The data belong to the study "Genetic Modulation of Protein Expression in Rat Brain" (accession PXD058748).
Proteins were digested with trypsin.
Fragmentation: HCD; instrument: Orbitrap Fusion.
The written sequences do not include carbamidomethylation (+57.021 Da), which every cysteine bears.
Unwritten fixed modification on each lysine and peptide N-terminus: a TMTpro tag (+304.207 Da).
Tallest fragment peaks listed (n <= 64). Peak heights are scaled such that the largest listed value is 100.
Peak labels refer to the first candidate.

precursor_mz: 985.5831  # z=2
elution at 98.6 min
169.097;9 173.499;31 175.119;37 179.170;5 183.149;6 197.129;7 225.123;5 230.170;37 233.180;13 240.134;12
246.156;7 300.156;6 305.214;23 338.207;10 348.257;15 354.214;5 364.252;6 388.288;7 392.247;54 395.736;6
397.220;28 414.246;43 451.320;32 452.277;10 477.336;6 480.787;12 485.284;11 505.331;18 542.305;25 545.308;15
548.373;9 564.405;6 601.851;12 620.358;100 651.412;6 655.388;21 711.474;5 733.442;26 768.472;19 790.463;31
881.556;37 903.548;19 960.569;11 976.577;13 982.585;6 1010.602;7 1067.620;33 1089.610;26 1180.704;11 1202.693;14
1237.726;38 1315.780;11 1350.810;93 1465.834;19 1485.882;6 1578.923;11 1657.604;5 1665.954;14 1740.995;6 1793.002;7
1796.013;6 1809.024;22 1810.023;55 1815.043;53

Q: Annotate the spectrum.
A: 175.119 y1, 246.156 y2, 414.246 y4, 485.284 y5, 542.305 y6, 655.388 y7, 768.472 y8, 881.556 y9, 1010.602 y10, 1067.620 y11, 1180.704 y12, 1237.726 y13, 1350.810 y14, 1465.834 y15, 1578.923 y16, 392.247 b1, 505.331 b2, 620.358 b3, 733.442 b4, 790.463 b5, 903.548 b6, 960.569 b7, 1089.610 b8, 1202.693 b9, 1315.780 b10, 1485.882 b12, 397.220 y4-NH3, 364.252 a1, 477.336 a2, 976.577 precursor-H2O²⁺, 169.097 AP internal, 240.134 APA internal, 300.156 LGE internal, 305.214 cleaved tag

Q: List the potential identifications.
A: {"SLDLGLGELLLGAPAAR": "99%"}

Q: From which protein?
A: Transmembrane protein 200B (Tmem200b, A0A8I6AB26), residues 239 to 255.

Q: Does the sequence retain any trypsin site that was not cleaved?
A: Missed sites: 0.

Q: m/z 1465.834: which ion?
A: m/z 1465.834 is assigned as y15, that is, the last 15 residues (DLGLGELLLGAPAAR), charge 1+.

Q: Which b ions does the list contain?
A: b1, b2, b3, b4, b5, b6, b7, b8, b9, b10 and b12.